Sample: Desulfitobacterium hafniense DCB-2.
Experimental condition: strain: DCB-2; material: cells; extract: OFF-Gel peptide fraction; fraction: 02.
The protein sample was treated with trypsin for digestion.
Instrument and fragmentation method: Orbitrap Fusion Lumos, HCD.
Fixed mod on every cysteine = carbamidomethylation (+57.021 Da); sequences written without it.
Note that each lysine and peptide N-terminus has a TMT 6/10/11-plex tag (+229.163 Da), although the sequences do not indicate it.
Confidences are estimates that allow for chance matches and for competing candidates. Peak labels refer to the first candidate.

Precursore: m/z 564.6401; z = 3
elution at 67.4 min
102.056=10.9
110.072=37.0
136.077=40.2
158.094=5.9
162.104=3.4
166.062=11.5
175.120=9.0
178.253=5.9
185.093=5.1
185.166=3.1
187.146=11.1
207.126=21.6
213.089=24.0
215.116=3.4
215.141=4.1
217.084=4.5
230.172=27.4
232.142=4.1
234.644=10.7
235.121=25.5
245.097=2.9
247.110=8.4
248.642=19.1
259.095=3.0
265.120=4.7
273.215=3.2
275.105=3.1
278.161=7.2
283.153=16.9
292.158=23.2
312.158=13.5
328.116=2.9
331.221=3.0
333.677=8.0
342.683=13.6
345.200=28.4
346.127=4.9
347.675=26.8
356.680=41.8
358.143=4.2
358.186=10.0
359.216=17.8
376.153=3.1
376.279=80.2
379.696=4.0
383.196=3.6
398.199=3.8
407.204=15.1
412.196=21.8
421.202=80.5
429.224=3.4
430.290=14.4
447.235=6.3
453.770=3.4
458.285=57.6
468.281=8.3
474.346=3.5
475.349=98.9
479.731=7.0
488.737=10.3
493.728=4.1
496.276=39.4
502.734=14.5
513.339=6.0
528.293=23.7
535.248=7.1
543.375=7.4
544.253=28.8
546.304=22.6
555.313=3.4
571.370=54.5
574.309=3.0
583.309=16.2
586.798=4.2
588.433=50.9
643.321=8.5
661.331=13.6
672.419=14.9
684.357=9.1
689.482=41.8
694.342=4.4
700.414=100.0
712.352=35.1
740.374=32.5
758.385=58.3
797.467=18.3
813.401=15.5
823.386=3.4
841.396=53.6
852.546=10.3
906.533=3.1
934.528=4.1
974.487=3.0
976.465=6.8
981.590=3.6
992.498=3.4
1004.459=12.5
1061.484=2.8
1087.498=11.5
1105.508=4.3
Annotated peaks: no ion series assigned
Top hit: no peptide assigned
Precursor neutral mass: 1690.898 Da